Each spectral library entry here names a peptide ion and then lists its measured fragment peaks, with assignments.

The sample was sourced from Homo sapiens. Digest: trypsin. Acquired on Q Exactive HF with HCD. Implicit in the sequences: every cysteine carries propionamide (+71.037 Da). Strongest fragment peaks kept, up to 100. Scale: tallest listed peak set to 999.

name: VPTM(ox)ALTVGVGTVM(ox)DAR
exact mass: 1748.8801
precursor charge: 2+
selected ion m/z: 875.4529
          m/z    norm. int.    Annotation
     129.1024            33
     136.0757            44
     169.1337           121            a2
     173.0918            31
     175.1189            99            y1
     197.1284           126            b2
     199.1080            44       int(PT)
     246.1564           342            y2
     249.0901            27   int(TM(ox))
     268.1660            52   int(ALT-18)
     286.1758            38      int(ALT)
     298.1767            71            b3
     302.1169            25 int(TM(ox)A-18)
     320.1277            36  int(TM(ox)A)
     328.1329            58 int(PTM(ox)-18)
     332.1624            25  int(M(ox)AL)
     346.1437           128  int(PTM(ox))
     353.1805            27
     361.1840            35            y3
     367.2343            28
     381.2144            37         b4-64
     389.1830            32
     401.1854            26
     415.1999            29
     417.1789           217 int(PTM(ox)A)
     427.2023            40         b4-18
     433.2099            26 int(TM(ox)AL)
     445.2123           100            b4
     452.2487            46         b5-64
     466.2662            58
     488.2552           114            a5
     489.2485            31
     498.2417            33         b5-18
     502.2726            77
     508.2191            52            y4
     512.2552            38
     516.2507           207            b5
     530.2654           270 int(PTM(ox)AL)
     537.3425            42
     549.3035            37
     565.3358            63         b6-64
     599.2856            48
     601.3394           114            a6
     607.2886            35            y5
     611.3182            28         b6-18
     613.2999           137
     629.3333           189            b6
     631.3109            78 int(PTM(ox)ALT)
     648.3741            72
     666.3906            35
     684.3607            31
     686.3571            26
     701.3590           162         y7-64
     702.3757            54
     708.3353            43            y6
     712.3705           246         b7-18
     730.3807           110            b7
     736.3832            25
     747.4375            32
     765.3529           381            y7
     784.9116            33
     787.4084            33
     793.9134           128     y16-64^2+
     800.4308            63         y8-64
     811.4434           156         b8-18
     812.4325            31
     816.9119            33     y16-18^2+
     822.4549            25
     825.9141           135        y16^2+
     829.4482            82            b8
     834.4428            64
     843.4482           400 precursor-64^2+
     847.4294            29
     857.4481           502         y9-64
     864.4241           134            y8
     865.4380            35
     866.4395            75 precursor-18^2+
     868.4626            36         b9-18
     886.4716            61            b9
     903.4359            24         y9-18
     921.4456           999            y9
     956.5151           227        y10-64
     985.5440            49           b10
    1020.5141           410           y10
    1039.5688            32
    1057.5652           391        y11-64
    1082.5920            33
    1103.5382            27
    1121.5630           655           y11
    1170.6490           192        y12-64
    1234.6458           302           y12
    1241.6866           141        y13-64
    1259.6276            85
    1305.6865           228           y13
    1324.7073            25
    1388.7172            71        y14-64
    1425.7650            41
    1452.7190            48           y14
    1489.7665           134        y15-64
    1553.7667           102           y15
Confidence: 99%

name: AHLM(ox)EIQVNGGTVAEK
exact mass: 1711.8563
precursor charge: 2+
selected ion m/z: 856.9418
          m/z    norm. int.    Annotation
     120.0805            82
     129.0928            58
     129.1024           698         y1-18
     130.0857           109         y1-17
     147.1133           213            y1
     159.0911           109
     181.1092           155            a2
     186.1228            68
     192.0773           188
     204.1347           342
     205.4622            63
     205.4817            71
     209.1036           999            b2
     212.1385            92
     230.1505           277
     240.1329            59
     251.1485            65
     258.1071            53
     258.1440           104         y2-18
     276.1541            94            y2
     303.3934            70
     322.1875           535            b3
     340.1969            82
     347.1937           225            y3
     351.2040           378
     352.2031            69
     358.2087           168
     390.1671            65  int(LM(ox)E)
     426.1790            57
     446.2595            51            y4
     469.2260           170            b4
     487.2468            91
     537.2830           187
     570.2640            50
     598.2680           222            b5
     615.3094            61
     625.2949            61     b12-18^2+
     638.3209           110
     647.3437            69
     661.3490           181            y7
     711.3504           198            b6
     712.3437            63
     733.3214            74
     733.8260           100
     741.3381            56
     743.3492            75
     775.3972           308            y8
     789.4064            54
     793.4393            51
     806.3737            64
     807.3965            59
     807.9084            70
     812.3713           170
     814.3922            57
     821.3970           108         b7-18
     821.9120           106
     824.9318           159 precursor-64^2+
     825.4403           214 precursor-64^2+ M+1
     834.8903            53
     836.0782            93
     839.4108           196            b7
     839.8975            55
     840.3962           130
     847.9031           138
     848.4043           188
     851.7446            60
     874.4655           209            y9
     875.4545           108
     899.4026           284
     900.3945           148
     901.4229            89
     938.4667           141            b8
     970.4496           289
     971.4347           131
     985.4983           113        y10-17
    1002.5208           225           y10
    1081.4674           114
    1098.4912           173
    1115.6187           165           y11
    1116.5969           114
    1158.5435            56
    1159.5010            58
    1176.5237            82
    1209.5245            83
    1226.5624           145
    1244.6488           171           y12
    1267.5863            61
    1327.6847           208        y13-64
    1355.6052           214
    1362.6025           105
    1391.7072           195           y13
    1392.6826           115
    1440.7732           181        y14-64
    1441.7841           208    y14-64 M+1
    1466.6359           114
    1483.6788           185
    1484.6525           143
    1504.7654           159           y14
    1505.7682           181       y14 M+1
    1509.6843            60
Confidence: 99%